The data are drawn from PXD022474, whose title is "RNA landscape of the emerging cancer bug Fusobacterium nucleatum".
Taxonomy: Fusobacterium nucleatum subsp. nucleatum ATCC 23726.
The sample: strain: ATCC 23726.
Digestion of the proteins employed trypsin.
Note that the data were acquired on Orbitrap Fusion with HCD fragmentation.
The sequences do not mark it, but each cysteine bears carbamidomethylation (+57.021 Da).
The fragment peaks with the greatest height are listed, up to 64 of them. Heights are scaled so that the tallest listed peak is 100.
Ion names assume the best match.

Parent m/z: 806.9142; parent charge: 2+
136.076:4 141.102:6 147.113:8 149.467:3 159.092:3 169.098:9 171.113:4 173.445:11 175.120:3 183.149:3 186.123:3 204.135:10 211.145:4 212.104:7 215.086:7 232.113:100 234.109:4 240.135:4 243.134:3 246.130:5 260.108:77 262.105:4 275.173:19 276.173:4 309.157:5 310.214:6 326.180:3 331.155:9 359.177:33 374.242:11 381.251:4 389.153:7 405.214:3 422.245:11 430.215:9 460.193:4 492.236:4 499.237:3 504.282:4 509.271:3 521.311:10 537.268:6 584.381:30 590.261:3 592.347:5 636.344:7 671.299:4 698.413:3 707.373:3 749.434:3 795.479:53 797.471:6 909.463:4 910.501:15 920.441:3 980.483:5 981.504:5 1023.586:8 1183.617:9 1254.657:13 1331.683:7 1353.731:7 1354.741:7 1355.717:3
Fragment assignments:
y1	147.113
internal VA	171.113
internal PL-CO	183.149
y2-H2O	186.123
y2	204.135
internal PL	211.145
internal PN	212.104
a2	232.113
b2	260.108
y3	275.173
internal PNP	309.157
internal PLV	310.214
b3	359.177
y4	374.242
internal PLVA	381.251
internal CID	389.153
internal PNPL	422.245
b4	430.215
internal PNPLV	521.311
y6	584.381
internal PNPLVA	592.347
y8	795.479
y9	910.501
y10	1023.586
y11	1183.617
y12	1254.657
y13	1353.731
y13 isotope	1354.741
Likeliest peptide: CVVACIDPNPLVAGK 99%
PTMs: only the fixed ones; Molecular formula: C69H117N19O21S2; Theoretical neutral mass: 1611.8113 Da; Mass error: +1.6 ppm; Backbone bonds with an ion: 11 of 14; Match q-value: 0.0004; From protein: Riboflavin biosynthesis protein RibD (ribD, D5RAX3); Residues: 99-113